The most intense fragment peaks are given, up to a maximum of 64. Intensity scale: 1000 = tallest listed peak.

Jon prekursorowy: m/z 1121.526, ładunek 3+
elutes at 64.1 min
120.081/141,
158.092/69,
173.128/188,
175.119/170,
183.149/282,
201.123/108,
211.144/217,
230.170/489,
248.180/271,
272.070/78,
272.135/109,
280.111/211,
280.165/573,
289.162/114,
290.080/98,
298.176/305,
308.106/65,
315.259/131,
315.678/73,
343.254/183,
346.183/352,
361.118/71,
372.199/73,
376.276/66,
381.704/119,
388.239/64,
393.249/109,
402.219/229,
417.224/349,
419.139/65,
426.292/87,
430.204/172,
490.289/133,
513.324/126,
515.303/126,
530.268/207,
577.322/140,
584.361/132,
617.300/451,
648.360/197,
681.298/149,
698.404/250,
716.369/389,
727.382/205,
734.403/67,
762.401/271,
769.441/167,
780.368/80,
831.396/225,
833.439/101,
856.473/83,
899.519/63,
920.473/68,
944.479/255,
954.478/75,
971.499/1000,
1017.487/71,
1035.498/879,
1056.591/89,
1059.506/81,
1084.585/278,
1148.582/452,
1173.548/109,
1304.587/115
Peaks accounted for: {"175.119": "y1", "289.162": "y2", "681.298": "y6", "780.368": "y7", "343.254": "b1", "490.289": "b2", "577.322": "b3", "648.360": "b4", "762.401": "b5", "833.439": "b6", "920.473": "b7", "1035.498": "b8", "1148.582": "b9", "158.092": "y1-NH3", "272.135": "y2-NH3", "372.199": "y3-CH4SO", "530.268": "y5-CH4SO", "617.300": "y6-CH4SO", "716.369": "y7-CH4SO", "831.396": "y8-CH4SO", "944.479": "y9-CH4SO", "1059.506": "y10-CH4SO", "1173.548": "y11-CH4SO", "1304.587": "y12-CH4SO", "426.292": "b2-CH4SO", "513.324": "b3-CH4SO", "584.361": "b4-CH4SO", "698.404": "b5-CH4SO", "769.441": "b6-CH4SO", "856.473": "b7-CH4SO", "971.499": "b8-CH4SO", "1017.487": "b8-H2O", "1084.585": "b9-CH4SO", "315.259": "a1", "734.403": "a5", "280.165": "internal-PLS-H2O", "298.176": "internal-PLS", "361.118": "internal-MND", "120.081": "imm F", "230.170": "cleaved tag"}
Suggested sequence: [TMT6plex]-LM[Oxidation]SANASDLPLSIEC[Carbamidomethyl]FMNDIDVSGTM[Oxidation]NR
Confidence: high, 90%
Formula: C136[13C]4H229N36[15N]O50S4
Matched intensity: 71%
Bond coverage: 13 of 27
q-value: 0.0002
Source protein: Heat shock 70 kDa protein 4 (Hspa4, O88600)
Protein's organism: Rattus norvegicus

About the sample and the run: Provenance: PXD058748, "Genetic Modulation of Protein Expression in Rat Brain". The sample under study is from Rattus norvegicus. Sample conditions: material: whole brain. Protease used: trypsin. MS/MS on Orbitrap Fusion, fragmentation by HCD.